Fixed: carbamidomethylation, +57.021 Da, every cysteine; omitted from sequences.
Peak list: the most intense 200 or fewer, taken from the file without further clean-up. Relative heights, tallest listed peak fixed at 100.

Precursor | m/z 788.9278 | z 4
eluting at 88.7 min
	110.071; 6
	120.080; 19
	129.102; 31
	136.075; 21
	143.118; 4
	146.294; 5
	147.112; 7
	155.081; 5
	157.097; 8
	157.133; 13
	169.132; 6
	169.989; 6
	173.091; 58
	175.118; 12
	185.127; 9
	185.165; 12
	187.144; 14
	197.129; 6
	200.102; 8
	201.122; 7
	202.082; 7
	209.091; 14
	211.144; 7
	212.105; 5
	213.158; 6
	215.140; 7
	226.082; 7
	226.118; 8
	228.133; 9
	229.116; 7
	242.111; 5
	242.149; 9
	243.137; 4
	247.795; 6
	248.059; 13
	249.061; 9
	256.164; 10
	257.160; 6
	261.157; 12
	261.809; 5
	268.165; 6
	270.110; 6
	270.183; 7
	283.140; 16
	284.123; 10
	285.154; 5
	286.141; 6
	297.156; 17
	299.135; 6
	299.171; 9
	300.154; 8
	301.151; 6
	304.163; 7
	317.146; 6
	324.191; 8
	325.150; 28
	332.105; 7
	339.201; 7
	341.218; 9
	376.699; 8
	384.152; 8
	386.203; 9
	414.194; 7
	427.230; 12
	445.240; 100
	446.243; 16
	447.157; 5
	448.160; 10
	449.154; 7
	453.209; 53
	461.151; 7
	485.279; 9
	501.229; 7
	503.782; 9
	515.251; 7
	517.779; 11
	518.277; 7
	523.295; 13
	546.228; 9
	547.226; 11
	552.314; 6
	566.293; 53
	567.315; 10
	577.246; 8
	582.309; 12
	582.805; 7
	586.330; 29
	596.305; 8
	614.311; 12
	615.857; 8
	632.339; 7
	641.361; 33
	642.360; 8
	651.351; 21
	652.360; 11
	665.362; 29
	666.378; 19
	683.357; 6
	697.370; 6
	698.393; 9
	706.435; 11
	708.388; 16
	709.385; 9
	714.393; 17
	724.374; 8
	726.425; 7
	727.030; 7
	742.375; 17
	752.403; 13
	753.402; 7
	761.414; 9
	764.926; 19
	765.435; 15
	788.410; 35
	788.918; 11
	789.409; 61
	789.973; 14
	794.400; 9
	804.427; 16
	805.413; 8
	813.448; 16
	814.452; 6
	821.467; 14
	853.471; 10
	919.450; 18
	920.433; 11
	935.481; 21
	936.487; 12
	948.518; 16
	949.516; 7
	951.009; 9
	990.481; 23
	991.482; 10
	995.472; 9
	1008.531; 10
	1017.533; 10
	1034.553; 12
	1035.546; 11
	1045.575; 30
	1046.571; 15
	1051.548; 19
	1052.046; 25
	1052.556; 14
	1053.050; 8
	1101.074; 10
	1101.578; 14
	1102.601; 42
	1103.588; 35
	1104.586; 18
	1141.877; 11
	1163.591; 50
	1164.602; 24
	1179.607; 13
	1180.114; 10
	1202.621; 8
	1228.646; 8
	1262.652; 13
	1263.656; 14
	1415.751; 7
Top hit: ALGDQLVVGVVSDEEIIANKGPPVTPLHER [confident]
Elemental formula: C139H230N38O45
Monoisotopic mass: 3151.6877 Da
Explained intensity: 20%
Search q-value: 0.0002
Source protein: Ethanolamine-phosphate cytidylyltransferase (PECT1, Q9ZVI9)
Residues: 79-108
Assignments:
ion	m/z
y1	175.118
y2	304.163
y5	651.351
y6	752.403
y6²⁺	376.699
y8	948.518
y9	1045.575
y9²⁺	523.295
y10	1102.601
y11²⁺	615.857
y13	1415.751
y13²⁺	708.388
y14²⁺	764.926
y15²⁺	821.467
y19²⁺	1051.548
y20²⁺	1101.074
y23²⁺	1228.646
b2	185.127
b3	242.149
b7	697.370
b9	853.471
y3-H2O²⁺	212.105
b20-NH3²⁺	1017.533
a2	157.133
immonium H	110.071
y5+i	652.360
y6+i	753.402
y8+i	949.516
y9+i	1046.571
y19²⁺+i	1052.046
y19²⁺+2i	1052.556
y19²⁺+3i	1053.050
y20²⁺+i	1101.578
Probably mixed in: APAVLDVGPDVEVLADYPVPSNK [z=3] - y1 147.112, b4 339.201, y4 445.240, y6 641.361, b7 666.378, y8 919.450, b10 935.481, y9 990.481, b12 1163.591, b13 1262.652

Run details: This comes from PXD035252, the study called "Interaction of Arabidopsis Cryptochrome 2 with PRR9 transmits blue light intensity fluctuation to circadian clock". Sample species: Arabidopsis thaliana. Experimental condition: genotype: PRR9:PRR9-GFP transgenic; material: seedlings; treatment: blue light 40 µmol m-2 s-1; time: 5 h blue light from ZT0 (ZT5); medium: MS medium with 3% sucrose; extract: GFP-Trap immunoprecipitation of PRR9-GFP, on-bead trypsin digest. Peptides were produced with trypsin as the protease. Spectra were recorded on Orbitrap Fusion Lumos using HCD fragmentation.